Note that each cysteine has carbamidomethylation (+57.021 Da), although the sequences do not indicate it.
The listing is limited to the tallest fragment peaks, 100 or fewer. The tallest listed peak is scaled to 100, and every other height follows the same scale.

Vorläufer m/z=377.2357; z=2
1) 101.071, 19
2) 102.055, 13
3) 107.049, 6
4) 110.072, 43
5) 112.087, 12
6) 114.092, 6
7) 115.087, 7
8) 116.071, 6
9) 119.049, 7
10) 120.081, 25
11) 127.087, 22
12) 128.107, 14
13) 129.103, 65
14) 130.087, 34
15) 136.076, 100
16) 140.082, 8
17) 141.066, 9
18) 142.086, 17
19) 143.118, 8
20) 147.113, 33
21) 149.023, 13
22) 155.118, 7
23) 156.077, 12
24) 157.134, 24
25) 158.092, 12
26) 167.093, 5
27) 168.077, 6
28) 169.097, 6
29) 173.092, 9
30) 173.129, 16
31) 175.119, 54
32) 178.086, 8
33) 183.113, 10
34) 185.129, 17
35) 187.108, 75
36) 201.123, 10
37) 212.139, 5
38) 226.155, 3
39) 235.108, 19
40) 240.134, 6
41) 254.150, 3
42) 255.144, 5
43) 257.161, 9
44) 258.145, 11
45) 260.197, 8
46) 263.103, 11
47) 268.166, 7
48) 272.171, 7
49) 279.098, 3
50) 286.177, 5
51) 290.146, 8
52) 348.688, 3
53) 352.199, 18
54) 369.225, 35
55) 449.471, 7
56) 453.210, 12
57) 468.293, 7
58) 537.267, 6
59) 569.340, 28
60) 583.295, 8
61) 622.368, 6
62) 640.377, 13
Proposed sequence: LATVPPR
P(correct): 0.99
Competing matches: none in contention
Monoisotopic mass: 752.4545 Da | Backbone bonds with an ion: 6 of 6 | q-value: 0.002 | Protein: Biliverdin reductase B (BLVRB, F7D2D9) | Position in protein: 134-140 | Species: Equus caballus | Specificity: one end was not made by the enzyme
Fragment annotation: 175.119 -> y1; 369.225 -> y3; 569.340 -> y5; 157.134 -> a2; 352.199 -> y3-NH3; 185.129 -> b2; 640.377 -> y6; 112.087 -> R-NH3 immonium; 158.092 -> y1-NH3; 268.166 -> b3-H2O; 272.171 -> y2; 468.293 -> y4; 622.368 -> y6-H2O; 286.177 -> b3; 255.144 -> y2-NH3

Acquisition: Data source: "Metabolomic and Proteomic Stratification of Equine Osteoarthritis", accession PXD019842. Sampled organism(s): Equus caballus. Conditions of this sample: material: synovial fluid; extract: ProteoMiner depleted. Protein digestion was performed with trypsin. The data come from Q Exactive.